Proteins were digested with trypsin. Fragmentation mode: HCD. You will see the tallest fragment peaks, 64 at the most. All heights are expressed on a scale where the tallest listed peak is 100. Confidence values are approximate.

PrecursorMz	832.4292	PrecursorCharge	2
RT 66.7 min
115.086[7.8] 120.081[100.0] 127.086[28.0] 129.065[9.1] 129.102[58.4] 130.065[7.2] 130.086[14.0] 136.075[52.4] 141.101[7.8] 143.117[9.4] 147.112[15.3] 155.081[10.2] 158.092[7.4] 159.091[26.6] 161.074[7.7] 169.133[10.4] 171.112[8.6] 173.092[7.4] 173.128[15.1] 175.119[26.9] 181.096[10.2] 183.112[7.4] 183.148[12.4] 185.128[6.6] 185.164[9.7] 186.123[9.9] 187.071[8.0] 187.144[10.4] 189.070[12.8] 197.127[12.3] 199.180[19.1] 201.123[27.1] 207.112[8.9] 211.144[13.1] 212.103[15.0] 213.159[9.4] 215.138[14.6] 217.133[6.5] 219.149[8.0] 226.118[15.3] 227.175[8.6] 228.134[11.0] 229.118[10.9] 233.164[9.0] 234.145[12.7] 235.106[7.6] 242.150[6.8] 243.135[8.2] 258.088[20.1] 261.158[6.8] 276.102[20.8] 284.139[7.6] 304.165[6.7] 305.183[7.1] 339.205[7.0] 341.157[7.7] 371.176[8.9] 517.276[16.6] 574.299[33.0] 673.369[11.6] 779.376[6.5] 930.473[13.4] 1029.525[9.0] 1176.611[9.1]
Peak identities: 147.112 is y1; 234.145 is y2; 517.276 is y4; 574.299 is y5; 673.369 is y6; 930.473 is y9; 1029.525 is y10; 1176.611 is y11; 189.070 is b2; 276.102 is b3; 129.102 is y1-H2O; 130.086 is y1-NH3; 258.088 is b3-H2O; 371.176 is b4-H2O; 161.074 is a2; 228.134 is VGA internal; 304.165 is FVG internal; 120.081 is immonium F; 159.091 is immonium W
First choice: GMSLVFVGAEVGPWSK
Estimated confidence: confident
Modifications: none
Molecular formula: C77H118N18O21S
Theoretical neutral mass: 1662.8440 Da
Error: -0.1 ppm
Explained intensity: 44%
Backbone bonds with an ion: 10 of 15
Precursor neutral mass: 1662.844 Da
Termini: one end was not made by the enzyme